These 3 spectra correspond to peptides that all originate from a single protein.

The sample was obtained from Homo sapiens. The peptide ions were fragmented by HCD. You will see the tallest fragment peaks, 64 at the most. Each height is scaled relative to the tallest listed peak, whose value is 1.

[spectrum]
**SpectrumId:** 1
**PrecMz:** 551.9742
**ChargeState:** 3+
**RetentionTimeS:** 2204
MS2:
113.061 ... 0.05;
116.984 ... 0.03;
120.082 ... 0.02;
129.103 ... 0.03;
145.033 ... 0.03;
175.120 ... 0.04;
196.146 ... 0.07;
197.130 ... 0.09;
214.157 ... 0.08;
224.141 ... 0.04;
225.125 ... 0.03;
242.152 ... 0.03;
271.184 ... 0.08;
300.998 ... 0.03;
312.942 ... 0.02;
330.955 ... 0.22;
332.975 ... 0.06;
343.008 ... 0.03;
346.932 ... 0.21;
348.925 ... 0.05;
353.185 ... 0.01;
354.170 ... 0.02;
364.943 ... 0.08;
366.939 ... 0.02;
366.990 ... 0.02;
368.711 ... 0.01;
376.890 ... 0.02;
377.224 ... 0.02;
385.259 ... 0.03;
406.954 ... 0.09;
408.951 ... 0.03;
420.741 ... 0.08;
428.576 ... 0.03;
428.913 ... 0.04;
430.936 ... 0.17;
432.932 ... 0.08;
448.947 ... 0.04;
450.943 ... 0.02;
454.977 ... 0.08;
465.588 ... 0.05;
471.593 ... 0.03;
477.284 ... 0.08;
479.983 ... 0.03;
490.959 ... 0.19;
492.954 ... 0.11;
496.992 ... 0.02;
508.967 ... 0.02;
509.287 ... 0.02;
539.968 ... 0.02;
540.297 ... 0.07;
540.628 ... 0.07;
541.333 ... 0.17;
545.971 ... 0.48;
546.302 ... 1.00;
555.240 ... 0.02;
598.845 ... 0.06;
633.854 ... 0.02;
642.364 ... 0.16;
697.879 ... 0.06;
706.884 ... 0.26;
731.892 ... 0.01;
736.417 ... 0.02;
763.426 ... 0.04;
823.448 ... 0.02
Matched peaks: y1 +R at 175.120, y3 +PI at 385.259, y4++ +R at 271.184, y6++ +PD at 377.224, y7++ +S at 420.741, y8++ +L at 477.284, y9++ +K at 541.333, y10++ +D at 598.845, y11++ +S at 642.364, y11+++ at 428.576, y12++ +E at 706.884, y12+++ at 471.593, y13++ +L at 763.426, y13+++ at 509.287, b2 +QL at 242.152, y6-NH3 at 736.417, y6-NH3++ at 368.711, y7-NH3 at 823.448, y11-NH3++ at 633.854, y12-H2O++ at 697.879, b2-H2O at 224.141, b2-NH3 at 225.125, b3-H2O at 353.185, b3-NH3 at 354.170, b5-H2O at 555.240, b13-NH3++ at 731.892, a2 at 214.157, precursor-H2O+++ at 545.971, precursor-NH3+++ at 546.302, y11+++ 13C at 428.913
Best hit: QLESDKLSPDRPIR
Confidence: confident

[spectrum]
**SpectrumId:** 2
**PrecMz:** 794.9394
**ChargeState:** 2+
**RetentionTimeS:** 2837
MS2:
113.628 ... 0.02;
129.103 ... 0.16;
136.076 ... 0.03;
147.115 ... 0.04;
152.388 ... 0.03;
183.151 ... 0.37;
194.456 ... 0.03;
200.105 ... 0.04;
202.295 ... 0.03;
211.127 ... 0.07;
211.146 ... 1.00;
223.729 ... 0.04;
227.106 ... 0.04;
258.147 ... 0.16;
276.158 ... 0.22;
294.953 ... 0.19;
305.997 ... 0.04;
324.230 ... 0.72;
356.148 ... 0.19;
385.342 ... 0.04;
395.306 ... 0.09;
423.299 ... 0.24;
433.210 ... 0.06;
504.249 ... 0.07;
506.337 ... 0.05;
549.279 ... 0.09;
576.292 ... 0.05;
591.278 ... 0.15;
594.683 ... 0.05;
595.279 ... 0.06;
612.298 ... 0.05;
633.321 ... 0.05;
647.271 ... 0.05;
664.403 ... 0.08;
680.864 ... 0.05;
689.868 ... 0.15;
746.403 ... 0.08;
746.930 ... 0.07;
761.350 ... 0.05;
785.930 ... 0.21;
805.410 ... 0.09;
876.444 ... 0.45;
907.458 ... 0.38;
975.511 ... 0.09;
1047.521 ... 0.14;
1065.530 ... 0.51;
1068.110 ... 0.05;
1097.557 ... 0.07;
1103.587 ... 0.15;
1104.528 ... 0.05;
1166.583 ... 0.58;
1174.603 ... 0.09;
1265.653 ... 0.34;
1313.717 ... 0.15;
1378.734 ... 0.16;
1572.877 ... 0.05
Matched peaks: y1 +K at 147.115, y2 +E at 276.158, y5 +GFD at 595.279, y8 +PSK at 907.458, y10 +GT at 1065.530, y11 +T at 1166.583, y12 +V at 1265.653, y12++ at 633.321, y13 +I at 1378.734, y13++ at 689.868, y14++ +L at 746.403, b2 +PL at 211.146, b3 +I at 324.230, b4 +V at 423.299, b13 at 1313.717, y1-H2O at 129.103, y2-H2O at 258.147, y10-H2O at 1047.521, y13-H2O++ at 680.864, b5-H2O at 506.337, b7-H2O at 664.403, a2 at 183.151, a4 at 395.306, precursor-H2O++ at 785.930
Best hit: PLIVTGTPSKGFDEK
Confidence: confident

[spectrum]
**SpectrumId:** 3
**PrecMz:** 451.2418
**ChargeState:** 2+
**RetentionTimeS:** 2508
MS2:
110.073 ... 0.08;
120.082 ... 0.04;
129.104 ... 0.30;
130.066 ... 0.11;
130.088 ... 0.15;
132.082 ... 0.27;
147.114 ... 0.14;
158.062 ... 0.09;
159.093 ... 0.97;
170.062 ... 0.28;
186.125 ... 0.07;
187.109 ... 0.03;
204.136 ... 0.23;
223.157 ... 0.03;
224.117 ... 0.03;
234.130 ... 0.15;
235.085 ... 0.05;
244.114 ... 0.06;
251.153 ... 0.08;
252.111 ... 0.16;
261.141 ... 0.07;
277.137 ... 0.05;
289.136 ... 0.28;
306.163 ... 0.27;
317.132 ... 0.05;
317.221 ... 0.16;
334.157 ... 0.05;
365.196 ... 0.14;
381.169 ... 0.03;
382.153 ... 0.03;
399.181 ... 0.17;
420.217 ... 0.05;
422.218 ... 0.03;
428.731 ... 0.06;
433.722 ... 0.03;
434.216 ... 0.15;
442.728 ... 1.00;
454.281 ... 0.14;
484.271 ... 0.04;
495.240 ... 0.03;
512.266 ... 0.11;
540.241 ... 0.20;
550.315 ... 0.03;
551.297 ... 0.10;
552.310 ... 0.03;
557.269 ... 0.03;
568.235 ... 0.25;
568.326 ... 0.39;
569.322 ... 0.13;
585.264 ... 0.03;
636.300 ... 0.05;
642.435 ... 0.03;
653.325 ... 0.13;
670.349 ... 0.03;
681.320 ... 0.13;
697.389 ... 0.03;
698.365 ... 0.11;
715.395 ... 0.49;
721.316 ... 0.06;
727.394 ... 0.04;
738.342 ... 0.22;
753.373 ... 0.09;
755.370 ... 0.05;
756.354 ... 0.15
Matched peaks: y1 +K at 147.114, y2 +G at 204.136, y3 +L at 317.221, y4 +H at 454.281, y5 +N at 568.326, y6 +F at 715.395, b2 +WF at 334.157, b4 +NH at 585.264, b6 +LG at 755.370, y1-H2O at 129.104, y1-NH3 at 130.088, y2-H2O at 186.125, y2-NH3 at 187.109, y5-NH3 at 551.297, y6-NH3 at 698.365, b4-NH3 at 568.235, b5-NH3 at 681.320, b6-NH3 at 738.342, a2 at 306.163, a4 at 557.269, precursor-NH3++ at 442.728, HL-CO internal at 223.157, NH-CO internal at 224.117, HL internal at 251.153, NH internal at 252.111, NHL internal at 365.196, FNH internal at 399.181, NHLG internal at 422.218, FNHL internal at 512.266, immonium H at 110.073, immonium F at 120.082, immonium W at 159.093
Best hit: WFNHLGK
Confidence: confident

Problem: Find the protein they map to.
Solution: Polypeptide N-acetylgalactosaminyltransferase 16 (GALNT16, Q8N428).

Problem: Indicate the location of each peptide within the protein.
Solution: PLIVTGTPSKGFDEK (57-71), QLESDKLSPDRPIR (93-106), WFNHLGK (303-309).

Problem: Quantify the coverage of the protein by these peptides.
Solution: Coverage: 36 of 558 residues, 6%.